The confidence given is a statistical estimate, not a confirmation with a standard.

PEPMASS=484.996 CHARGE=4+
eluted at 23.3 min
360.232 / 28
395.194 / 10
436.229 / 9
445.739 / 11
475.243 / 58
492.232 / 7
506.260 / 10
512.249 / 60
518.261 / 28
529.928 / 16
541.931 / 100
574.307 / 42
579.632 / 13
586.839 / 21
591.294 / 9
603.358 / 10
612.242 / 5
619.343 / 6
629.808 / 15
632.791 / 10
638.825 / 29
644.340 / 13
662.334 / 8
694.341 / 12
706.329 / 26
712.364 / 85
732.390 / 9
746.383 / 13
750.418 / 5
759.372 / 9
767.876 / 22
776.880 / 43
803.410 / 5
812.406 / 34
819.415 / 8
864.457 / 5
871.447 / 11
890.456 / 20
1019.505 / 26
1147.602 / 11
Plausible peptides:
* EALAEFEKESAEKDVGGK	99%
Modified residues: none; Chemical formula: C83H133N21O32; Calculated monoisotopic mass: 1935.9426 Da; Intensity explained: 68%; Backbone bonds with an ion: 13 of 17
Marked peaks: [(541.931, "y15³⁺"), (712.364, "y13²⁺"), (475.243, "y5"), (776.880, "y14²⁺"), (574.307, "y11²⁺"), (812.406, "y15²⁺"), (638.825, "y12²⁺"), (518.261, "y14³⁺"), (360.232, "y4"), (1019.505, "y10"), (767.876, "y14-H2O²⁺"), (890.456, "y9"), (629.808, "y12-H2O²⁺"), (579.632, "y16³⁺"), (1147.602, "y11"), (445.739, "y9²⁺"), (603.358, "y6"), (732.390, "y7"), (803.410, "y8")]

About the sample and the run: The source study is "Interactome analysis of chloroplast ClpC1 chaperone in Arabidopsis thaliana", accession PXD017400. The sample under study is from Arabidopsis thaliana. Strep-Tactin XT affinity purification, SDS-PAGE, 6 gel slices per lane, in-gel trypsin digestion, nanoLC C18 100 min gradient, Q Exactive data-dependent MS/MS. Sample conditions: material: rosette leaf, StrepTactin affinity eluate. Peptides were generated by digestion with trypsin. The experiment used Q Exactive as its mass spectrometer.